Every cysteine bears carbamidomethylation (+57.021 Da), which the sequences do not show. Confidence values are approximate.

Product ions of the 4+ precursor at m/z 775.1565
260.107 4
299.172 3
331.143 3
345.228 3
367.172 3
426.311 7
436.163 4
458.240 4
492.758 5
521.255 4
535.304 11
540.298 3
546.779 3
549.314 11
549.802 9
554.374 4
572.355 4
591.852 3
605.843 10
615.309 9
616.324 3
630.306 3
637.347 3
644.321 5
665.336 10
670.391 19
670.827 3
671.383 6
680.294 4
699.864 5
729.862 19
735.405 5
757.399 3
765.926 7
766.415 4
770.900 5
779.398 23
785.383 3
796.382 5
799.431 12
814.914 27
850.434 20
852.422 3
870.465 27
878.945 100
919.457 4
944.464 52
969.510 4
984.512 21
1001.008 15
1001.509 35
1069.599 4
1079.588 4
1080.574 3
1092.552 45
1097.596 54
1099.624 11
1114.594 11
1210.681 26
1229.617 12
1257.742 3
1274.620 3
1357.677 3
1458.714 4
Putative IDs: {"KLAIQGGSN(+0.98)GGLLMGAAVTQHPEMYGAVVAR": "95%"}
Modifications: deamidation on N9; Calculated monoisotopic mass: 3096.5849 Da; Matched intensity: 70%; Backbone bonds with an ion: 15 of 30; Protein match: prolyl oligopeptidase (MXAN_3129, Q1D7P1); Measured neutral mass: 3096.597 Da; Order not fixed by the main ion series: K1-I4, Q5-N9, P22-Y25, G26-V28, V29-R31
Labelled peaks: 878.945 (y17 2+) | 1097.596 (b12) | 944.464 (y18 2+) | 1092.552 (y10) | 814.914 (y15 2+) | 870.465 (b9) | 1210.681 (b13) | 779.398 (y14 2+) | 984.512 (b11) | 850.434 (y16 2+) | 729.862 (y13 2+) | 1001.008 (y19 2+) | 1229.617 (y11) | 605.843 (b13 2+) | 615.309 (y11 2+) | 426.311 (b4) | 492.758 (b11 2+) | 1458.714 (y13) | 1069.599 (a12) | 572.355 (y6) | 260.107 (internal MGA) | 1079.588 (b12-H2O) | 331.143 (internal MGAA) | 1357.677 (y12) | 345.228 (y3) | 1080.574 (b12-NH3) | 367.172 (internal TQH) | 299.172 (internal IQG) | 670.827 (y12-NH3 2+) | 546.779 (y10 2+) | 540.298 (b12-H2O 2+)

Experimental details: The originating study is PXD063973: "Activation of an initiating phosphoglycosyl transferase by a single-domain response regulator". Species of origin: Myxococcus xanthus DK 1622. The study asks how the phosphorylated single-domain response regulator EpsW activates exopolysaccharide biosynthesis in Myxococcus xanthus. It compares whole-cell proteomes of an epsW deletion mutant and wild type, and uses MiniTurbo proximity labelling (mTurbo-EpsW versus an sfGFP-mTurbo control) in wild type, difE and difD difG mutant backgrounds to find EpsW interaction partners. Recorded for this sample: strain: DK1622 background; material: cells. Proteolytic enzyme: trypsin. Setup: Orbitrap Exploris 480, HCD.